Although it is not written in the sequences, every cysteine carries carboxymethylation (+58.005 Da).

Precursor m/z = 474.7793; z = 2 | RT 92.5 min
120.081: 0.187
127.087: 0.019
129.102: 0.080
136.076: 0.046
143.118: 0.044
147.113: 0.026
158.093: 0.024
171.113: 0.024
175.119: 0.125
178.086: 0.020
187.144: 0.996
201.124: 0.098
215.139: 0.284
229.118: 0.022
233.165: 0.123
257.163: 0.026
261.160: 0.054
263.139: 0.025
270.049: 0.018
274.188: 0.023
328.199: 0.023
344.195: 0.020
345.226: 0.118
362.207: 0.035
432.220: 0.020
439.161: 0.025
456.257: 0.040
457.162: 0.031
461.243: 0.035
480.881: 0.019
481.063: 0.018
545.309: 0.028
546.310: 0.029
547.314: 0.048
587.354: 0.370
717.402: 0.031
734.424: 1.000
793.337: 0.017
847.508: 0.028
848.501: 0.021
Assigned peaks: y1 +R at 175.12, y2 +V at 274.19, y3 +A at 345.23, y5 +LE at 587.35, y6 +F at 734.42, y7 +L at 847.51, b2 +TL at 215.14, b3 +F at 362.21, y1-NH3 at 158.09, y2-NH3 at 257.16, y3-NH3 at 328.20, y4-H2O at 456.26, y6-NH3 at 717.40, b3-H2O at 344.20, a2 at 187.14, int(AV-CO) at 143.12, int(AV) at 171.11, int(LF-CO) at 233.17, int(LF) at 261.16, int(FLEA) at 461.24, F immonium at 120.08
Peptide: TLFLEAVR [99%]
Mods: none
Chemical formula: C44H73N11O12
Share of listed intensity explained: 86%
Cleavages seen: 6 of 7
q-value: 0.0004
Organism: Homo sapiens
Measured neutral mass: 947.544 Da

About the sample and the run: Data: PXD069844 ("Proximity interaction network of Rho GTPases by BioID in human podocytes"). The sample was sourced from Homo sapiens. Sample details: material: immortalized podocytes, streptavidin pulldown; treatment: BioID bait Rac1; genotype: nucleotide-free mutant. Proteins were cut into peptides with trypsin. MS used: Orbitrap Fusion.